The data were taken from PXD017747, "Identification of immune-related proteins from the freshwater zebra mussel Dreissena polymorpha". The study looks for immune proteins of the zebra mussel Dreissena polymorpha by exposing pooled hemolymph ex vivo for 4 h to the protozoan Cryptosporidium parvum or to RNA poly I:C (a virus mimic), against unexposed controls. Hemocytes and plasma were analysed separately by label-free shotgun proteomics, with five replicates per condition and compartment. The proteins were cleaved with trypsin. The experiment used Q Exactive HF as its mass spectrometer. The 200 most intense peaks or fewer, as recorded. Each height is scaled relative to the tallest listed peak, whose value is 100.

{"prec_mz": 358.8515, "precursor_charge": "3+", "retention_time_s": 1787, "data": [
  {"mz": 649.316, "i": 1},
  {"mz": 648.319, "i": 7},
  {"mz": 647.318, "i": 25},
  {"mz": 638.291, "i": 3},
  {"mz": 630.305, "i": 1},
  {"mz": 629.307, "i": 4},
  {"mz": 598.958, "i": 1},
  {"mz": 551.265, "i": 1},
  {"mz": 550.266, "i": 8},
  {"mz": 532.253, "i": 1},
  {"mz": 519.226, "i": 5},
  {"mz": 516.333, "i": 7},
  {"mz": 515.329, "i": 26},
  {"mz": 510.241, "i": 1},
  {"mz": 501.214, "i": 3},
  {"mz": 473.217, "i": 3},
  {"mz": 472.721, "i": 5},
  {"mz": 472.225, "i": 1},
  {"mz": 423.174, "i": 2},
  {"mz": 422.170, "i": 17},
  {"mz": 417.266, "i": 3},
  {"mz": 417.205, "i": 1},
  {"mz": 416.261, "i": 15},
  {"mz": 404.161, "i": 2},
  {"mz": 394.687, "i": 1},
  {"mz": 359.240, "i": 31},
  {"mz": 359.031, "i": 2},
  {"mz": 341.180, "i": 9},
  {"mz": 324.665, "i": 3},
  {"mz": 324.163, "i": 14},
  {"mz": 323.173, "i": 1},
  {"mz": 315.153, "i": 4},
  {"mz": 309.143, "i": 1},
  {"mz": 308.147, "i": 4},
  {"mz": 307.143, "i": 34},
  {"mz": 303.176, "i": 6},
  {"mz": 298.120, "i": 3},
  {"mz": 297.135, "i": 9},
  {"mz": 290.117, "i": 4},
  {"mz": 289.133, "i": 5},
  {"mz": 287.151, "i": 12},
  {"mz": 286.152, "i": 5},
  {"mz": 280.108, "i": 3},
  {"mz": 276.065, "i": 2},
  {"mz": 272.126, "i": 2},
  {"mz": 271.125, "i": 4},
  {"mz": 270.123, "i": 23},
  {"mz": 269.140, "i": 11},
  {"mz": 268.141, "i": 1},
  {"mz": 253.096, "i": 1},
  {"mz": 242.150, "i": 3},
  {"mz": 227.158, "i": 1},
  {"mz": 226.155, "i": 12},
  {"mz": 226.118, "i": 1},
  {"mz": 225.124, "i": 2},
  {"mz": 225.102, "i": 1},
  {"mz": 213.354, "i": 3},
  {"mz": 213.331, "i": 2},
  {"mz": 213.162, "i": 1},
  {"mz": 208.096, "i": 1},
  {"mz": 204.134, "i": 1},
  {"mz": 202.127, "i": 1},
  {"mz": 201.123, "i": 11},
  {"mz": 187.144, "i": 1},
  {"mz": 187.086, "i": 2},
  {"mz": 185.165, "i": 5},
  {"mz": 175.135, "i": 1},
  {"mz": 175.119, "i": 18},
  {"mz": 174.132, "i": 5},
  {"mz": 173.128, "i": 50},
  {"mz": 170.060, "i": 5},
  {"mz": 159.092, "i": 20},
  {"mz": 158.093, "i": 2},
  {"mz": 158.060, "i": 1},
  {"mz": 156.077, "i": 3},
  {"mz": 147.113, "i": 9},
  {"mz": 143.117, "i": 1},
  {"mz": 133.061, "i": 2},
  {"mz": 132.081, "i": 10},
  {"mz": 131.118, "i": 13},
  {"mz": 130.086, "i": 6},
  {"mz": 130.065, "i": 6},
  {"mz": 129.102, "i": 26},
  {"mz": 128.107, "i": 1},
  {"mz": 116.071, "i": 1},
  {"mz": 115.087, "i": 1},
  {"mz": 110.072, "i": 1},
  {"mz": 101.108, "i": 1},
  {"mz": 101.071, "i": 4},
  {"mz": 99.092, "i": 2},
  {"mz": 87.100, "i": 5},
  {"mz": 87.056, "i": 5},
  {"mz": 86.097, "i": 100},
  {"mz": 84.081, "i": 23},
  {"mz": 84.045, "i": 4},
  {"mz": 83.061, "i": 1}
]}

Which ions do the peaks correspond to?
147.113 → y1
307.143 → y2
422.170 → y3
550.266 → y4
647.318 → y5
324.163 → y5^2+
417.205 → y6^2+
242.150 → b2
129.102 → y1-H2O
130.086 → y1-NH3
289.133 → y2-H2O
290.117 → y2-NH3
404.161 → y3-H2O
532.253 → y4-H2O
629.307 → y5-H2O
472.225 → y7-H2O^2+
472.721 → y7-NH3^2+
225.124 → b2-NH3
226.155 → int. PK
276.065 → int. DC[+57.0215]
341.180 → int. PKD
501.214 → int. PKDC[+57.0215]
84.045 → imm. Q-NH3
84.081 → imm. K-NH3
86.097 → imm. L/I
101.071 → imm. Q
101.108 → imm. K
159.092 → imm. W
87.100 → imm. L/I isotope
227.158 → int. PK isotope
308.147 → y2 isotope
324.665 → y5^2+ isotope
423.174 → y3 isotope
551.265 → y4 isotope
630.305 → y5-H2O isotope
648.319 → y5 isotope

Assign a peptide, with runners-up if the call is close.
LQWPKDC[+57.0215]K
Assignment confidence: 0.99

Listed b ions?
b2.